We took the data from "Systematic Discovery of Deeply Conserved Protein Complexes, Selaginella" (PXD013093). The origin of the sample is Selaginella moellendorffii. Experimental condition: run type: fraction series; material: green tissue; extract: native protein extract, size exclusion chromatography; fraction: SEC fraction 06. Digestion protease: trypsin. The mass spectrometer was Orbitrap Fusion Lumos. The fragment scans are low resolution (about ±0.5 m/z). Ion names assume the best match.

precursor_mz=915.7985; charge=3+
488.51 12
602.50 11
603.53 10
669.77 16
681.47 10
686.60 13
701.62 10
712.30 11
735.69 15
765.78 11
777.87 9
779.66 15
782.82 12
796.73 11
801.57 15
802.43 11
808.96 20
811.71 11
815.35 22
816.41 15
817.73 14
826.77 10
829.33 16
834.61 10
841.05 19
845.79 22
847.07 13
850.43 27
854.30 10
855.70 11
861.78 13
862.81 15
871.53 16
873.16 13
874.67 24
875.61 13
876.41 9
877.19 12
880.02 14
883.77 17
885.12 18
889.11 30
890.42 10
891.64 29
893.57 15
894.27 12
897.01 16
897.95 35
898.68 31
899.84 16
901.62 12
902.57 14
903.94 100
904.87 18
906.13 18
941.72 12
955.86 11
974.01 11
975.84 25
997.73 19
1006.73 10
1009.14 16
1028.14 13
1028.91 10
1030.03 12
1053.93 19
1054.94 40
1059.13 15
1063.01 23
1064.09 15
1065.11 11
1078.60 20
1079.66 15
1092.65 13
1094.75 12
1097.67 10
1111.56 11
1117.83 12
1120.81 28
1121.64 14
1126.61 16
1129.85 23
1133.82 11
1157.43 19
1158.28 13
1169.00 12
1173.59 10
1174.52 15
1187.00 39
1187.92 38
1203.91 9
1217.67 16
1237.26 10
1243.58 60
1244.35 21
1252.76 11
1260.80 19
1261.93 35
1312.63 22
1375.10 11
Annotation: 1078.60: y10, 701.62: y13²⁺, 871.53: y16²⁺, 1028.14: y19²⁺, 1187.00: y22²⁺, 1243.58: y23²⁺, 834.61: b15²⁺, 941.72: b17²⁺, 1079.66: y10 M+1
Candidate: LFLDSDSLLLNLHSVDVEADAMATR
Est. probability: 90%
Alternative assignments: -
Elemental formula: C119H193N31O41S
Monoisotopic mass: 2744.3691 Da
Error: +1.7 ppm
Backbone bonds with an ion: 7 of 24
Precursor neutral mass: 2744.374 Da
Residues whose order the peaks leave open: L1-F2, D4-D6, S7-L9, L10-L12, H13-V15, D16-V17, E18-R25